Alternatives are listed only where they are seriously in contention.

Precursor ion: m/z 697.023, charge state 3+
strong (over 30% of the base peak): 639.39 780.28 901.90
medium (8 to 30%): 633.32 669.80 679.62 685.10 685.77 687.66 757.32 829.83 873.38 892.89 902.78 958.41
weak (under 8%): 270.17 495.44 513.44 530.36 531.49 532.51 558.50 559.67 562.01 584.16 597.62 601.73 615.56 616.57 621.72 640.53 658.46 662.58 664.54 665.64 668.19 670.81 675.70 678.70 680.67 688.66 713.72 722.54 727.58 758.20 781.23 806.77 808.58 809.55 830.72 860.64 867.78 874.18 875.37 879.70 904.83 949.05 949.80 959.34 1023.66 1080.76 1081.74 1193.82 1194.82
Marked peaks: y11²⁺ at 658.46; y12²⁺ +Q at 722.54; y13²⁺ +D at 780.28; y14²⁺ +V at 829.83; y15²⁺ +S at 873.38; y16²⁺ +G at 901.90; y17²⁺ +L at 958.41; y17³⁺ at 639.39; b3-H2O at 270.17; b8-NH3 at 757.32; y16-H2O²⁺ or y16-NH3²⁺ at 892.89; b8-NH3 13C at 758.20
Proposed peptide: SSLGSVDQQFTVIHSENLK
Conf.: 99%
Alternative assignments: none
Modified residues: none
Theoretical neutral mass: 2088.0487 Da
Intensity explained: 56%
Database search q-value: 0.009

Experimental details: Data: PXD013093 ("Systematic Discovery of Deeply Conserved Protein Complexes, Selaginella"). Taxon: Selaginella moellendorffii. Sample conditions: run type: fraction series; material: green tissue; extract: native protein extract, size exclusion chromatography; fraction: SEC fraction 23. The protease used was trypsin. Acquired on Orbitrap Fusion Lumos. Low-resolution MS/MS; allow 0.5 m/z on fragment masses.